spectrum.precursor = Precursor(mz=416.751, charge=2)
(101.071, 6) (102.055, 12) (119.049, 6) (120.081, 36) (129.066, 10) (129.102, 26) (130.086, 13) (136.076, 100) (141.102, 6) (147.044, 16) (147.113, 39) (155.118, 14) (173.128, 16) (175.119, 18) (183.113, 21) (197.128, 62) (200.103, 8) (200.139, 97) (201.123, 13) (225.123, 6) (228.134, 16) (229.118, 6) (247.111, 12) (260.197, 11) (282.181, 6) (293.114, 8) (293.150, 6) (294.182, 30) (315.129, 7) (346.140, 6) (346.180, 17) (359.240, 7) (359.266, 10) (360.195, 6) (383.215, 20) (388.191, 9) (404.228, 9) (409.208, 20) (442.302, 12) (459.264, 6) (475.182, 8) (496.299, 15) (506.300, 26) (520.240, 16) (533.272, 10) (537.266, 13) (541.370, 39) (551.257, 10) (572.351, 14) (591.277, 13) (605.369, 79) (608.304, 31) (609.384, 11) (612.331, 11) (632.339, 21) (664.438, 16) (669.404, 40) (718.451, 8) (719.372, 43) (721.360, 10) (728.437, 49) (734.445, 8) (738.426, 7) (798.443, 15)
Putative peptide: NLVM(+15.99)VLK
Probability correct: 0.99
Mods: oxidation on M4
Calculated mass: 831.4888 Da
Share of listed intensity explained: 32%
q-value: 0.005
Observed mass: 831.487 Da
Residues the ladder does not order: none
Assignments:
- a2, 200.139
- y5, 605.369
- y1, 147.113
- y5-CH4SO, 541.370
- y1-H2O, 129.102
- y4, 506.300
- internal VM(+15.99)V, 346.180
- b2, 228.134
- y1-NH3, 130.086
- y4-CH4SO, 442.302
- y2, 260.197
- y3, 359.266
- y6, 718.451
- internal LVM(+15.99)V, 459.264
- internal LVM(+15.99), 360.195

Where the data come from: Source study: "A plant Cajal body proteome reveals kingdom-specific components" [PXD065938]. The sample originates from Nicotiana benthamiana. Recorded for this sample: material: leaf nuclear fractions and isolated Cajal bodies; extract: fluorescence-activated sorted nuclei and particles, crosslink reversed; method: label-free, Orbitrap Exploris 480, top20 HCD; pooled peak list. The digesting enzyme was trypsin. The peak lists were processed by MaxQuant, which moves fragments of known charge to their 1+ m/z.